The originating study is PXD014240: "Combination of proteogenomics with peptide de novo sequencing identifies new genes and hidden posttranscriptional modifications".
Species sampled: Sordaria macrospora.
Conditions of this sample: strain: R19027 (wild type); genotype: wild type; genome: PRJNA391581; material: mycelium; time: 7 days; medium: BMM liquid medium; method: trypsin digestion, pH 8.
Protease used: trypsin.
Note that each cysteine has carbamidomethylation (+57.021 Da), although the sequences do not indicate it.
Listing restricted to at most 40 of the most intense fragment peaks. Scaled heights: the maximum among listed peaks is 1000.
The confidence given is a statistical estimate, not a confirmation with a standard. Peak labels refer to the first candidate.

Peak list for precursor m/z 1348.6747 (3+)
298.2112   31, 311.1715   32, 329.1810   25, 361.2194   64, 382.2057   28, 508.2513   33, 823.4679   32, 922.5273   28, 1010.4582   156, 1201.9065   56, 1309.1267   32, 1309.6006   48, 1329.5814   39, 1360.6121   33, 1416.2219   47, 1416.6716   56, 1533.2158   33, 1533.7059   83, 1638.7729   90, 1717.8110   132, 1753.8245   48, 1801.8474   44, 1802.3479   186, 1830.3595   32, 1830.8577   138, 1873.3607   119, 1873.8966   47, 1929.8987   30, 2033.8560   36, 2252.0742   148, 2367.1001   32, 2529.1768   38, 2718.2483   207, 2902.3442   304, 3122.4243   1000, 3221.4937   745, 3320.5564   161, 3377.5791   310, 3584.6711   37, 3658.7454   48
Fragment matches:
y3+ 361.2194
y10+ 1010.4582
y13+ 1329.5814
y16+ 1638.7729
y21+ 2252.0742
y22+ 2367.1001
y24++ 1309.1267
y25+ 2718.2483
y27+ 2902.3442
y28++ 1533.2158
y29+ 3122.4243
y30+ 3221.4937
y31+ 3320.5564
y32+ 3377.5791
y33++ 1717.8110
y35++ 1801.8474
y36++ 1830.3595
y37++ 1873.8966
b3+ 298.2112
b10+ 823.4679
b11+ 922.5273
y35-H2O+ 3584.6711
internal PAGGV 382.2057
y28++ isotope 1533.7059
Assignment: AILSGPAGGVVGYAITSYDENTRIPVIGFDMGGTSTDVSR
Match probability: 90%
PTMs: none | Chemical formula: C176H279N47O60S | Calculated mass: 4042.9946 Da | Matched intensity: 80% | Bonds covered: 18 of 39 | Measured neutral mass: 4043.002 Da | Residues the ladder does not order: A1-L3, P6-A7, A14-I15, S17-Y18, E20-I24, P25-I27, G28-D30, M31-D37, V38-R40